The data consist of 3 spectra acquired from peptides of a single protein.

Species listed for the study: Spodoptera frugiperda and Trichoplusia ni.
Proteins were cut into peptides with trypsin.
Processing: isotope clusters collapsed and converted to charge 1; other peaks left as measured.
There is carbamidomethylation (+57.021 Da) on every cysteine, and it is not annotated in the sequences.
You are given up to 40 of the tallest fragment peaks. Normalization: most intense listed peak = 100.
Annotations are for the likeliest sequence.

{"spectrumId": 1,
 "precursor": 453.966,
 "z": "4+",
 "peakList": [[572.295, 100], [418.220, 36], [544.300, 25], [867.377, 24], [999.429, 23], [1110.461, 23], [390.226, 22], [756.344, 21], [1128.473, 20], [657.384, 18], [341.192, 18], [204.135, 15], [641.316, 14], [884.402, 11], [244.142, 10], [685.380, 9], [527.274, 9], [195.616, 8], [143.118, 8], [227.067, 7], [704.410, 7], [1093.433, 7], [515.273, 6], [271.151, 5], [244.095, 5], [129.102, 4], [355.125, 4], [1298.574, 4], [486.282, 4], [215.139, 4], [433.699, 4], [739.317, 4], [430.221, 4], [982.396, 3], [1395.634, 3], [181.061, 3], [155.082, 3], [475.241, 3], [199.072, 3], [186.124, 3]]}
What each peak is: y2 +GK = 204.135 | y3 +H = 341.192 | y4 +W = 527.274 | y5 +N = 641.316 | y6 +D = 756.344 | y7 +Q = 884.402 | y8 +D = 999.429 | y9 +E = 1128.473 | y11 +GI = 1298.574 | y12 +P = 1395.634 | b3 +GRG = 271.151 | b4 +F = 418.220 | b5 +P = 515.273 | b6 +G = 572.295 | b7 +I = 685.380 | y1-H2O = 129.102 | y2-H2O = 186.124 | y6-NH3 = 739.317 | y7-NH3 = 867.377 | y7-H2O++ = 433.699 | y8-NH3 = 982.396 | y9-H2O = 1110.461 | a4 = 390.226 | a6 = 544.300 | a7 = 657.384 | int. PG = 155.082 | int. DQ = 244.095
Interpretation: GRGFPGIEDQDNWHGK (secure, 98%)

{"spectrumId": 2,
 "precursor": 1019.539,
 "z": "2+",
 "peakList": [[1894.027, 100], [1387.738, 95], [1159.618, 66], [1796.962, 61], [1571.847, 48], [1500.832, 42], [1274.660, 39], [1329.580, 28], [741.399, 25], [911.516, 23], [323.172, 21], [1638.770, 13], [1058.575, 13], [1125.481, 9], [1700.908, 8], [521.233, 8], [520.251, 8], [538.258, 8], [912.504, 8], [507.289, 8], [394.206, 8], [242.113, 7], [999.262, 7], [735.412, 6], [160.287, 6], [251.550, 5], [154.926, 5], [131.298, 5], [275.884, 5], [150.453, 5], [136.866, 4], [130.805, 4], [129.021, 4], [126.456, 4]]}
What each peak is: y7 = 741.399 | y9 +GI = 911.516 | y10 +F = 1058.575 | y11 +T = 1159.618 | y12 +D = 1274.660 | y13 +L = 1387.738 | y14 +L = 1500.832 | y15 +A = 1571.847 | y17 +PQ = 1796.962 | y18 +P = 1894.027 | b3 +SGP = 242.113 | b6 +PQA = 538.258 | b6-H2O = 520.251 | b6-NH3 = 521.233 | int. PPQ = 323.172 | int. PPQA = 394.206 | int. PPQAL = 507.289
Interpretation: SGPPQALLDTFGISAAHVTR (secure, 99%)

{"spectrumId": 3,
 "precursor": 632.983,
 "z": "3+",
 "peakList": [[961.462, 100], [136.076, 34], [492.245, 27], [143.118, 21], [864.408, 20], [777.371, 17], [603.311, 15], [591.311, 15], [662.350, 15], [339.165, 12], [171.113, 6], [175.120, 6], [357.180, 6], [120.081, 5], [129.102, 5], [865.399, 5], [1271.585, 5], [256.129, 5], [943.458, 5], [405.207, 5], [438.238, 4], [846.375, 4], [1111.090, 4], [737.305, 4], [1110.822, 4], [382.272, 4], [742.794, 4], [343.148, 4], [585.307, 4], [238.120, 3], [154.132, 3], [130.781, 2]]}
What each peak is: y1 +R = 175.120 | y3 +TE = 405.207 | y4 +S = 492.245 | y5 +V = 591.311 | y6 +A = 662.350 | y7 +D = 777.371 | y8 +S = 864.408 | y9 +P = 961.462 | y11 +FY = 1271.585 | b2 +AV = 171.113 | y9-H2O = 943.458 | a2 = 143.118 | int. PSA-H2O = 238.120 | int. PSA = 256.129 | int. PSAT = 357.180 | int. PSATVF = 603.311 | F immonium = 120.081 | Y immonium = 136.076
Interpretation: AVPSATVFYPSDAVSTER (secure, 99%)

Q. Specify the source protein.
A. transketolase (LOC113499721, A0A7E5W6G7, Trichoplusia ni).

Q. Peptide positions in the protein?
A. GRGFPGIEDQDNWHGK (245-260), AVPSATVFYPSDAVSTER (439-456), SGPPQALLDTFGISAAHVTR (595-614).

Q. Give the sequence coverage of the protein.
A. The covered part amounts to 54 of 622 residues (9%).